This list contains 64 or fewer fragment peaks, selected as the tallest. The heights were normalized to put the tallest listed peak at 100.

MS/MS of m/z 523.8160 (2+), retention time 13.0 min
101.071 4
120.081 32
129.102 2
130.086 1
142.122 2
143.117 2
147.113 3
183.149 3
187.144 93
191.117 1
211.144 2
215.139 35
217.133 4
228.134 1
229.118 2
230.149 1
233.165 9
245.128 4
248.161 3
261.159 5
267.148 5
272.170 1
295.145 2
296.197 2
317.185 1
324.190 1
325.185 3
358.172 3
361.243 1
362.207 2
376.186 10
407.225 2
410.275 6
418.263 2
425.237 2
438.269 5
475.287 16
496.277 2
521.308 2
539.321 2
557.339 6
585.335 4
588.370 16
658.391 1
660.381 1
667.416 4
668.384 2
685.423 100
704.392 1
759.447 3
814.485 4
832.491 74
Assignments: y1+ +K = 147.11 | y2+ +T = 248.16 | y3+ +L = 361.24 | y4+ +G = 418.26 | y5+ +G = 475.29 | y6+ +L = 588.37 | y7+ +P = 685.42 | y8+ +F = 832.49 | b2+ +TI = 215.14 | b3+ +F = 362.21 | y1-H2O+ = 129.10 | y1-NH3+ = 130.09 | y2-H2O+ = 230.15 | y7-H2O+ = 667.42 | y8-H2O+ = 814.49 | a2+ = 187.14 | int. PL-CO = 183.15 | int. PL = 211.14 | int. FP-CO = 217.13 | int. LGG = 228.13 | int. IF-CO = 233.17 | int. FP = 245.13 | int. IF = 261.16 | int. PLGG = 325.19 | int. PLGGL = 438.27 | int. PLGGLT = 539.32 | imm F = 120.08
Proposed peptide: TIFPLGGLTK
Confidence: 0.99
Elemental formula: C50H83N11O13 | Calculated monoisotopic mass: 1045.6172 Da | Precursor error: +0.3 ppm | Backbone bonds with an ion: 8 of 9 | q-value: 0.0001 | Observed mass: 1045.617 Da | Order not fixed by the main ion series: T1-I2

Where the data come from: The digesting enzyme was trypsin. Instrument used: Orbitrap Fusion Lumos.